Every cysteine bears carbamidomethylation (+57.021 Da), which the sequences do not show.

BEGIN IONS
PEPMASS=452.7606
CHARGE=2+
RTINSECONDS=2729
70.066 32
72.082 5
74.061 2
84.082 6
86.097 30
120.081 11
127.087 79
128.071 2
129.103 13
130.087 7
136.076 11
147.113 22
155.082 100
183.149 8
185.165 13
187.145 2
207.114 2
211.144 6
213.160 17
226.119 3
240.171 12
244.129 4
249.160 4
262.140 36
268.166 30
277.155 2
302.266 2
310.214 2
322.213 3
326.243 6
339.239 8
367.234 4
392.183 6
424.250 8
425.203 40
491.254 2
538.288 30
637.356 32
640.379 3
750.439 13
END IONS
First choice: GPLVIYDK 0.99
PTMs: none | Molecular formula: C43H69N9O12 | Share of listed intensity explained: 95% | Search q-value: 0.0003 | Source protein: Large ribosomal subunit protein uL4 C-terminal domain-containing protein (Esi_0454_0002, D7G1N6) | Position in protein: 204-211 | Order not fixed by the main ion series: none
Peak labels: b2 at 155.082, a2 at 127.087, y3 at 425.203, y2 at 262.140, Imm-P at 70.066, y5 at 637.356, Imm-L/I at 86.097, y4 at 538.288, b3 at 268.166, y1 at 147.113, int(LV) at 213.160, int(LV-CO) at 185.165, y1-H2O at 129.103, y6 at 750.439, a3 at 240.171, Imm-Y at 136.076, int(PL-CO) at 183.149, y7 2+ at 424.250, a4 at 339.239, y1-NH3 at 130.087, int(IYD) at 392.183, int(PL) at 211.144, int(LVI) at 326.243, Imm-K-NH3 at 84.082, Imm-V at 72.082, int(IY-CO) at 249.160, y2-H2O at 244.129, b4 at 367.234, int(IY) at 277.155, int(VIYD) at 491.254, int(PLV) at 310.214

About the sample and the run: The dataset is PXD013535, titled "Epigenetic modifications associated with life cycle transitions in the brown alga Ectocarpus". The sample derives from Ectocarpus siliculosus. Proteins were digested with trypsin. Peptides were fragmented with HCD and the spectra were recorded on Q Exactive HF-X.